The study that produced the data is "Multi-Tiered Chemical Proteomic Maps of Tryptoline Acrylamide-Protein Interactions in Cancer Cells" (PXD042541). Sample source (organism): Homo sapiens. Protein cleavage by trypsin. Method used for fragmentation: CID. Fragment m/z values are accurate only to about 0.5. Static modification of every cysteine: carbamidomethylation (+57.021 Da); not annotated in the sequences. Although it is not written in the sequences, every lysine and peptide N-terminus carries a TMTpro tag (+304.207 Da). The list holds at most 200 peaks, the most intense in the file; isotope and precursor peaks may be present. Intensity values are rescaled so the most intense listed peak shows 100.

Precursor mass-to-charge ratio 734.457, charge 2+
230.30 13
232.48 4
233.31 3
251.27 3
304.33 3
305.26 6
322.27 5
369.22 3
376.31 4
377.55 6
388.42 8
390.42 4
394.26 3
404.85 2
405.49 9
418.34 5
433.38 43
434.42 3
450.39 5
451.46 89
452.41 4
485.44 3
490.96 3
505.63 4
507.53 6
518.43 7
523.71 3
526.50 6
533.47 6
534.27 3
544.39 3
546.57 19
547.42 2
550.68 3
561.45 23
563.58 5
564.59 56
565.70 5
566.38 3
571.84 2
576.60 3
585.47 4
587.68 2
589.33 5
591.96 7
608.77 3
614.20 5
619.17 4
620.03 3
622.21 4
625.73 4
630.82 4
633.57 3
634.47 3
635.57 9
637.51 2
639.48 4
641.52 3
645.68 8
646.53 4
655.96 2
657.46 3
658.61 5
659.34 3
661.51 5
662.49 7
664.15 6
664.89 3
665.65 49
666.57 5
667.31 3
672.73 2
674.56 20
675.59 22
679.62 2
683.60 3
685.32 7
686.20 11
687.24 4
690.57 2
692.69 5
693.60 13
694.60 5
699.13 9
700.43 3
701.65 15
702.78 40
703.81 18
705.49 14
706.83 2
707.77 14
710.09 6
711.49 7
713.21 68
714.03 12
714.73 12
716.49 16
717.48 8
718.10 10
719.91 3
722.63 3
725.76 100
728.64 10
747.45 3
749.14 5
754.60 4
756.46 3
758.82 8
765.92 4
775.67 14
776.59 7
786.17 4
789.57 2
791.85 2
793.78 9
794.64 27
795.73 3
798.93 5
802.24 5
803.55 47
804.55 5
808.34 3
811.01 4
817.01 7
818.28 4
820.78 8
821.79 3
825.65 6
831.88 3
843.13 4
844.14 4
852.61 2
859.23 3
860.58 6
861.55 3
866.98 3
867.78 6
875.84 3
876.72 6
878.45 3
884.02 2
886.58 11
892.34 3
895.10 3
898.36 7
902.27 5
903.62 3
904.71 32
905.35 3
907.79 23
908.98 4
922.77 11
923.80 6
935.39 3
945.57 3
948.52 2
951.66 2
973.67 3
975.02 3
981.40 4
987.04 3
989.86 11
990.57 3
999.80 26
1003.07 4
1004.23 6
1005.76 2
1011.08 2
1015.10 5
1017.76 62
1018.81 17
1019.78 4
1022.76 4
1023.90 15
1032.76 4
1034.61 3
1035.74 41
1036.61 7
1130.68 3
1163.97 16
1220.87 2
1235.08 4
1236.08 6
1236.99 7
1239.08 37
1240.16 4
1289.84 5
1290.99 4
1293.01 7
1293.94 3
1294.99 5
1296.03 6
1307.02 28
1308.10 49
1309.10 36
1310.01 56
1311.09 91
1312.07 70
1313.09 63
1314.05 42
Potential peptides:
#1 QQLETLK | 0.80
#2 QLEQTLK | 0.15
Precursor neutral mass: 1466.899 Da
Marked peaks for the leading candidate: y1 +K = 451.46, y2 +L = 564.59, y3 +T = 665.65, y4 +E = 794.64, y5 +L = 907.79, y6 +Q = 1035.74, b1 +Q = 433.38, b2 +Q = 561.45, b3 +L = 674.56, b4 +E = 803.55, b5 +T = 904.71, b6 +L = 1017.76, y2-H2O = 546.57, b5-H2O = 886.58, b6-H2O = 999.80, a1 = 405.49, a2 = 533.47, p-H2O²⁺ = 725.76, y1 isotope = 452.41, y2 isotope = 565.70, y3 isotope = 666.57, y4 isotope = 795.73, b4 isotope = 804.55, y5 isotope = 908.98, b6 isotope = 1018.81, y6 isotope = 1036.61